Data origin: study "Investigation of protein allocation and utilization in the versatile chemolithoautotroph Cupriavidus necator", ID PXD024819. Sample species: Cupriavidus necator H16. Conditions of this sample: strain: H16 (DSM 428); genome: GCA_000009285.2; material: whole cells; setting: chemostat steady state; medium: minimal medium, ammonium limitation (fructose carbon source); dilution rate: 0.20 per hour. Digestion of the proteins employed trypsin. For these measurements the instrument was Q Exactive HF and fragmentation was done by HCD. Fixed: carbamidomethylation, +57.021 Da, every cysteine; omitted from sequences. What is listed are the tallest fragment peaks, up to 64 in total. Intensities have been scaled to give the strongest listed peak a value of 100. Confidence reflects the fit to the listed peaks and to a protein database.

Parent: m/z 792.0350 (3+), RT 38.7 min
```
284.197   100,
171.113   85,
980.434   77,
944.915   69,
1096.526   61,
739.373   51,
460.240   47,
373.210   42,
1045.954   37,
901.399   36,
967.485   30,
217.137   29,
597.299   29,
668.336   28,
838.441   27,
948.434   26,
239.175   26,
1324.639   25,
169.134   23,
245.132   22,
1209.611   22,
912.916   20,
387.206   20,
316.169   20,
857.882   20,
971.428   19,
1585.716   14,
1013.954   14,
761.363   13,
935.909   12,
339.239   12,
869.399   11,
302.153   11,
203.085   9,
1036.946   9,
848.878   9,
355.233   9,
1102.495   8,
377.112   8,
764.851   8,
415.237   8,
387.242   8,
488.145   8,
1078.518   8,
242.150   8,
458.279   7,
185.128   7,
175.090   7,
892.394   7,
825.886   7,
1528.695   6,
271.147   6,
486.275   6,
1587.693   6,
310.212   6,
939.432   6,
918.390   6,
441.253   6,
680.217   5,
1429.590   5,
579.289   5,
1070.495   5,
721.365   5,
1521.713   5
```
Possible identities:
1) VALMASSEGGM[Oxidation]DIEEVAAHSPEK, probability 0.99
Mods: oxidation on M11
Chemical formula: C98H160N26O38S2
Error: +0.1 ppm
Intensity explained: 89%
Bond coverage: 18 of 22
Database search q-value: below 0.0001
Organism: Cupriavidus necator
Order not shown by the fragments: V1-A2, G10-M11, P21-K23
Ion assignments: [(373.210, "y3"), (460.240, "y4"), (597.299, "y5"), (668.336, "y6"), (739.373, "y7"), (838.441, "y8"), (967.485, "y9"), (1096.526, "y10"), (1209.611, "y11"), (1324.639, "y12"), (1528.695, "y14"), (764.851, "y14^2+"), (1585.716, "y15"), (857.882, "y16^2+"), (901.399, "y17^2+"), (944.915, "y18^2+"), (980.434, "y19^2+"), (1045.954, "y20^2+"), (1102.495, "y21^2+"), (171.113, "b2"), (284.197, "b3"), (415.237, "b4"), (486.275, "b5"), (579.289, "y5-H2O"), (721.365, "y7-H2O"), (1078.518, "y10-H2O"), (1521.713, "y15-CH4SO"), (825.886, "y16-CH4SO^2+"), (848.878, "y16-H2O^2+"), (869.399, "y17-CH4SO^2+"), (892.394, "y17-H2O^2+"), (912.916, "y18-CH4SO^2+"), (935.909, "y18-H2O^2+"), (948.434, "y19-CH4SO^2+"), (971.428, "y19-H2O^2+"), (1013.954, "y20-CH4SO^2+"), (1036.946, "y20-H2O^2+"), (1070.495, "y21-CH4SO^2+"), (387.242, "a4"), (458.279, "a5"), (175.090, "internal-MA-CO"), (185.128, "internal-AL"), (203.085, "internal-MA"), (217.137, "internal-LM-CO"), (242.150, "internal-VAA"), (245.132, "internal-LM"), (316.169, "internal-ALM"), (377.112, "internal-GGM[Oxidation]D"), (387.206, "internal-ALMA")]